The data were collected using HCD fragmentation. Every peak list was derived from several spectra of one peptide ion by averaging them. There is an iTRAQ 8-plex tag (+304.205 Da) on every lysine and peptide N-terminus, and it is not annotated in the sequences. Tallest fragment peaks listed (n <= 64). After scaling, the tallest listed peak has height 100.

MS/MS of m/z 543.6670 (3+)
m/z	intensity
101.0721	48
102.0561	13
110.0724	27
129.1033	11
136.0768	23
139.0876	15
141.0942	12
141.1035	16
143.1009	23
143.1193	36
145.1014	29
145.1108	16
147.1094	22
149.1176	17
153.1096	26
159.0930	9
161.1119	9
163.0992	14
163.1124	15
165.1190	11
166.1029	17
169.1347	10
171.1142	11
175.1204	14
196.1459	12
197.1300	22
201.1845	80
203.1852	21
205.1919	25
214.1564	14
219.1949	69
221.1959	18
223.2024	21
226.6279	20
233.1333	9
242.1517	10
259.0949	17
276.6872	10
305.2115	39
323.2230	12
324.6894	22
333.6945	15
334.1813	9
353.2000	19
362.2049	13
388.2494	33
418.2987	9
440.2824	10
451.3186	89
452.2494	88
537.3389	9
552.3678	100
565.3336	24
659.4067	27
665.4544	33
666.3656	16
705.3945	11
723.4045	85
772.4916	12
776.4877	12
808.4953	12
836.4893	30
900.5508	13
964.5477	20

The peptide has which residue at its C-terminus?
K, lysine.

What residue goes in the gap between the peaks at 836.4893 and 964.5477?
The distance between the peaks is 128.0584, which fits the residue mass of glutamine (Q), 128.0586.

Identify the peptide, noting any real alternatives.
  M(+15.99)ITGIQITK - 0.99

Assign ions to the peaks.
451.3186 [y1]; 552.3678 [y2]; 276.6872 [y2^2]; 665.4544 [y3]; 452.2494 [b1]; 565.3336 [b2]; 723.4045 [b4]; 836.4893 [b5]; 964.5477 [b6]; 776.4877 [y4-NH3]; 388.2494 [y4-H2O^2]; 659.4067 [b4-CH4SO]; 705.3945 [b4-H2O]; 772.4916 [b5-CH4SO]; 900.5508 [b6-CH4SO]; 537.3389 [a2]; 808.4953 [a5]; 101.0721 [imm Q]; 305.2115 [whole tag]

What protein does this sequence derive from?
Autonomous glycyl radical cofactor (grcA, P68066), residues 1 to 9.

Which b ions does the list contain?
b1, b2, b4, b5 and b6.

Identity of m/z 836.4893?
For m/z 836.4893, the assignment is b5: the first 5 residues (MITGI), charge 1+.

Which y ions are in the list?
y1, y2 and y3.